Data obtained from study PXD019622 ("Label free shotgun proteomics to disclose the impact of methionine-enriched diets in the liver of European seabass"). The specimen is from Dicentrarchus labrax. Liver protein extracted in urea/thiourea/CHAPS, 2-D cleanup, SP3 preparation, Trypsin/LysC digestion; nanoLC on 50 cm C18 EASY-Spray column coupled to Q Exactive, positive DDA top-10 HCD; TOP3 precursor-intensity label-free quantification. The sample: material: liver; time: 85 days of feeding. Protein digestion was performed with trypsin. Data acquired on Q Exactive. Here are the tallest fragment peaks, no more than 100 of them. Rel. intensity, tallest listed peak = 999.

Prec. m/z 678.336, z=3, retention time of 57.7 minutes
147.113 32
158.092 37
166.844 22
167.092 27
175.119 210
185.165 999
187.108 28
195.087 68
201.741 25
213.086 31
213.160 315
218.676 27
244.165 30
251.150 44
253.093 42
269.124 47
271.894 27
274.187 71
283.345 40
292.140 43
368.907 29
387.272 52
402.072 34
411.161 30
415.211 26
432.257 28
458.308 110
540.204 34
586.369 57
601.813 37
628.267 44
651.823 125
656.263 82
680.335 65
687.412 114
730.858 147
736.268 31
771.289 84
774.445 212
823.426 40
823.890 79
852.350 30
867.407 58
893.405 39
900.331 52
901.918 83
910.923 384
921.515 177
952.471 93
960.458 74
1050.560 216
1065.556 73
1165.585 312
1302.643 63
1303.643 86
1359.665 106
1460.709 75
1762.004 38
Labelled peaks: 175.119 -> y1 +R; 274.187 -> y2 +V; 387.272 -> y3 +L; 458.308 -> y4 +A; 586.369 -> y5 +Q; 687.412 -> y6 +T; 774.445 -> y7 +S; 921.515 -> y8 +F; 1050.560 -> y9 +E; 1165.585 -> y10 +D; 1302.643 -> y11 +H; 651.823 -> y11²⁺; 1359.665 -> y12 +G; 680.335 -> y12²⁺; 1460.709 -> y13 +T; 730.858 -> y13²⁺; 823.890 -> y15²⁺ +GE; 867.407 -> y16²⁺ +S; 910.923 -> y17²⁺ +S; 960.458 -> y18²⁺ +V; 213.160 -> b2 +IV; 158.092 -> y1-NH3; 901.918 -> y17-H2O²⁺; 185.165 -> a2; 167.092 -> int(GH-CO); 187.108 -> int(VS); 195.087 -> int(GH); 253.093 -> int(HD); 411.161 -> int(TGHD); 1303.643 -> y11 M+1
Best candidate: IVSSGETGHDEFSTQALVR [99%]
Modifications: none | Formula: C86H137N25O32 | Theoretical neutral mass: 2031.9861 Da | Neutral mass: 2031.986 Da | Order not fixed by the main ion series: G5-E6